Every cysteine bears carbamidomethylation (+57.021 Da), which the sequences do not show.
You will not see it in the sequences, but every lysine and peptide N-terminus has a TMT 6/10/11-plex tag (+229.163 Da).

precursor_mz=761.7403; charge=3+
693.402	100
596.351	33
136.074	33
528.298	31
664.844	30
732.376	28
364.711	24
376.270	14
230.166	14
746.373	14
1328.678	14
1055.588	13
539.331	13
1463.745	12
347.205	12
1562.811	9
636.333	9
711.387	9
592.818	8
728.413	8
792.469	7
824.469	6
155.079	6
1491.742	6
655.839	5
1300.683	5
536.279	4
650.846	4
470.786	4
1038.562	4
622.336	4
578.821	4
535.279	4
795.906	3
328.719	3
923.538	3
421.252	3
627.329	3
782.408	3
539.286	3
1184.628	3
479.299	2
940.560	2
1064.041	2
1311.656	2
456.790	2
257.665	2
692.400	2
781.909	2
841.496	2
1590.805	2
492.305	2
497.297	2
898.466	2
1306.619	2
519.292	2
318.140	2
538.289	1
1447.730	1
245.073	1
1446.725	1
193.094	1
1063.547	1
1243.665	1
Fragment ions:
  376.27 y1 +K
  539.33 y2 +Y
  596.35 y3 +G
  693.40 y4 +P
  347.21 y4^2
  792.47 y5 +V
  257.67 b3^2 +AGR
  728.41 b5 +VD
  364.71 b5^2
  841.50 b6 +L
  421.25 b6^2
  940.56 b7 +V
  470.79 b7^2
  1055.59 b8 +D
  528.30 b8^2
  1184.63 b9 +E
  592.82 b9^2
  636.33 b10^2 +S
  1328.68 b11 +G
  664.84 b11^2
  1491.74 b12 +Y
  746.37 b12^2
  1590.81 b13 +V
  795.91 b13^2
  497.30 b3-NH3
  711.39 b5-NH3
  824.47 b6-NH3
  923.54 b7-NH3
  1038.56 b8-NH3
  519.29 b8-H2O^2
  627.33 b10-H2O^2
  1311.66 b11-NH3
  655.84 b11-H2O^2
  1300.68 a11
  1463.75 a12
  1562.81 a13
  155.08 internal PG
  245.07 internal DE
  318.14 internal PGY
  136.07 immonium Y
  230.17 tag ion
Proposed peptide: AGRVDLVDESGYVPGYK - 0.99
Mods: only the fixed ones
Molecular formula: C97[13C]8H165N23[15N]2O31
Calculated monoisotopic mass: 2282.2312 Da
Organism: Mus musculus
Order not shown by the fragments: A1-R3, V4-D5

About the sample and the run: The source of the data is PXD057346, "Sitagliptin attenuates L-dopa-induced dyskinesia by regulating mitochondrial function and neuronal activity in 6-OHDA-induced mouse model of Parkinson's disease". The sample originates from Mus musculus. The digestion used trypsin. Instrument: Orbitrap Exploris 240, HCD.